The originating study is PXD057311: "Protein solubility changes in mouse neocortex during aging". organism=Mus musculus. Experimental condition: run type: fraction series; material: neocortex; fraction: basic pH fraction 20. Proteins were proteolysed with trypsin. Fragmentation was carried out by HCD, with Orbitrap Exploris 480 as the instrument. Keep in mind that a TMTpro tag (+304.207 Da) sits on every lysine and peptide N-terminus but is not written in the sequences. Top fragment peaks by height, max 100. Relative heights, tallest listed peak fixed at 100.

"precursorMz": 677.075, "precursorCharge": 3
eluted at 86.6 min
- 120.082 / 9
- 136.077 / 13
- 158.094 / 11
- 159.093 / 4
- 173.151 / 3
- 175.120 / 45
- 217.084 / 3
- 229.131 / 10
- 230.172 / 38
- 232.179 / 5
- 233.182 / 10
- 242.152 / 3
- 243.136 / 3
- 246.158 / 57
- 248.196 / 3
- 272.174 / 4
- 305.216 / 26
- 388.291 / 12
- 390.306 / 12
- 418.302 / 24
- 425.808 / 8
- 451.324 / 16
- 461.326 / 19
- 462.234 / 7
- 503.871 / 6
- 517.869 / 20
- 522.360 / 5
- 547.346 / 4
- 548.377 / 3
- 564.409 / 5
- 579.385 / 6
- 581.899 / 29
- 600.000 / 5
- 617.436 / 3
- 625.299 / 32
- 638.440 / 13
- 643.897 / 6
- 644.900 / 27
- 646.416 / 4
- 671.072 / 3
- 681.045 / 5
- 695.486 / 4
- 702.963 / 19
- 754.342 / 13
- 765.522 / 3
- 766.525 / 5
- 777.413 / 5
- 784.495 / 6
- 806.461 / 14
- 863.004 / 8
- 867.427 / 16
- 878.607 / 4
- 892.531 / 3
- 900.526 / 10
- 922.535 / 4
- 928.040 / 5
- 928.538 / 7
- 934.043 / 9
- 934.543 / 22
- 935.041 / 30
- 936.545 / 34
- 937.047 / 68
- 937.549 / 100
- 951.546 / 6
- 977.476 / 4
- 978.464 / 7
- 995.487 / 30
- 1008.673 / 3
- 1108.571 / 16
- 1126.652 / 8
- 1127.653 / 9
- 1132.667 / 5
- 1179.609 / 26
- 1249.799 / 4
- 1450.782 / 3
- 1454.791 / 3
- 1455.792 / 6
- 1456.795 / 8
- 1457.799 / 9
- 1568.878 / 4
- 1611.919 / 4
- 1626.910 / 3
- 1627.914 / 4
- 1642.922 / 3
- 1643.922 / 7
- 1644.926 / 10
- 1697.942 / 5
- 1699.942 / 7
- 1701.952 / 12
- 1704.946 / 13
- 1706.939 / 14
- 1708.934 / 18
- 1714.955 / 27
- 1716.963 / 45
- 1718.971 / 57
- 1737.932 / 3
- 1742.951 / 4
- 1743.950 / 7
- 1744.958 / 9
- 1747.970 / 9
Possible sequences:
1. IKAIQLEYSEAR (very strong, 99%)
PTMs: only the fixed ones | Chemical formula: C79[13C]14H155N19[15N]4O26 | Calculated mass: 2028.1865 Da | Stretches of unproven order: S9-E10
Fragment assignments:
136.077 imm(Y)
158.094 y(1)-NH3
175.120 y(1)
229.131 y(2)-NH3
246.158 y(2)
305.216 whole tag
390.306 a(1)
418.302 b(1)
425.808 b(2)++
461.326 b(3)++
462.234 y(4)
517.869 b(4)++
581.899 b(5)++
617.436 internal KAI
625.299 y(5)
638.440 b(6)++
671.072 parent-H2O+++
702.963 b(7)++
754.342 y(6)
784.495 b(8)++
806.461 y(11)++
867.427 y(7)
892.531 b(10)++
977.476 y(8)-H2O
978.464 y(8)-NH3
995.487 y(8)
1108.571 y(9)
1179.609 y(10)
1611.919 y(11)